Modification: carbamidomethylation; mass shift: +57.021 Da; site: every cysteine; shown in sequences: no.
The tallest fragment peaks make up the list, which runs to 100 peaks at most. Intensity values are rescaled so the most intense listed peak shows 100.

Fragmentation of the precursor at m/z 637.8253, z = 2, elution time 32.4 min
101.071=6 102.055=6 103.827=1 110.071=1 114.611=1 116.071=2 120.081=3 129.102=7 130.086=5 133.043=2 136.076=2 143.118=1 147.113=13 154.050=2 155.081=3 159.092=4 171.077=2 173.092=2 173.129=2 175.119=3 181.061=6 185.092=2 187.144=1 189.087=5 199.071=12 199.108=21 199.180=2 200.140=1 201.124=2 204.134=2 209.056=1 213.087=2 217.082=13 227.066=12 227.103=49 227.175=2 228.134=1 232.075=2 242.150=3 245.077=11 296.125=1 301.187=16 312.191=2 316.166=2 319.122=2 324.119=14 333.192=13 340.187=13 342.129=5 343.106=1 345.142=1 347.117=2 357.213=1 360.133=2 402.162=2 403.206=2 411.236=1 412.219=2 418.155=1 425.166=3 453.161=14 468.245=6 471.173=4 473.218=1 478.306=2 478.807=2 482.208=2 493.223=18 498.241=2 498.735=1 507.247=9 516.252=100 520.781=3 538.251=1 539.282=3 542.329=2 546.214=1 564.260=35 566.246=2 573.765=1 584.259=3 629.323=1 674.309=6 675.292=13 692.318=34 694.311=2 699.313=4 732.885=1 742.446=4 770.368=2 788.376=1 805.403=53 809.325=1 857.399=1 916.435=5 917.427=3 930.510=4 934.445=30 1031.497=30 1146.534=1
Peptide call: SEQGMSLLQPGK, very likely, 90%
PTMs: none
Calculated mass: 1273.6336 Da
Bond coverage: 8 of 11
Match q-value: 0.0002
Neutral mass: 1273.636 Da
Order taken from the database: S1-E2, S6-L7, L8-Q9
Peak annotations: {"301.187": "y3", "147.113": "y1", "217.082": "b2", "199.071": "b2-H2O", "129.102": "y1-H2O", "102.055": "imm. E", "101.071": "imm. Q", "130.086": "y1-NH3", "189.087": "a2", "742.446": "y7", "930.510": "y9", "520.781": "y10-H2O²⁺", "412.219": "y4-NH3", "204.134": "y2", "542.329": "y5", "402.162": "b4", "411.236": "y4-H2O", "345.142": "b3"}

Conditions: Protease for the digest: trypsin. Acquired on Orbitrap Exploris 480 with HCD.